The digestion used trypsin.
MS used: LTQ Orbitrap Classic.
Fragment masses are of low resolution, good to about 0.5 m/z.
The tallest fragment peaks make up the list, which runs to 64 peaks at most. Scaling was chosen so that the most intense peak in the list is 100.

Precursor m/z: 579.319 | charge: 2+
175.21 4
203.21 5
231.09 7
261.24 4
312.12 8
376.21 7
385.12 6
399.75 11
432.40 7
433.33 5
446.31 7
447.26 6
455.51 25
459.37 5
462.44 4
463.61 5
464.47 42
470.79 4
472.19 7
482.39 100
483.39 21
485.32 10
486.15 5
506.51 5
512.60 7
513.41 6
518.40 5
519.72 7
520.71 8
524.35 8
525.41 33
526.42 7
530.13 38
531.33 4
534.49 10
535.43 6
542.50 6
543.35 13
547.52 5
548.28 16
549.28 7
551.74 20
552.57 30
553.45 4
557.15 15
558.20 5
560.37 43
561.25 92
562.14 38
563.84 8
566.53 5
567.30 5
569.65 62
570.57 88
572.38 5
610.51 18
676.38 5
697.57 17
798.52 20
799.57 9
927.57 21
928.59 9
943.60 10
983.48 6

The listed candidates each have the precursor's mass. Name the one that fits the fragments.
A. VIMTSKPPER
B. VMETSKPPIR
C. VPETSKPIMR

B
Compare the matched b and y ions: 3 for A, 14 for B and 3 for C.

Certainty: high, 99%
Peaks accounted for:
175.21 → y1
203.21 → a2
231.09 → b2
399.75 → y7²⁺
455.51 → y8-H2O²⁺
464.47 → y8²⁺
482.39 → y4
483.39 → y4 M+1
530.13 → y9²⁺
548.28 → b5
549.28 → b5 M+1
570.57 → prec-H2O²⁺
610.51 → y5
676.38 → b6
697.57 → y6
798.52 → y7
799.57 → y7 M+1
927.57 → y8
928.59 → y8 M+1
983.48 → b9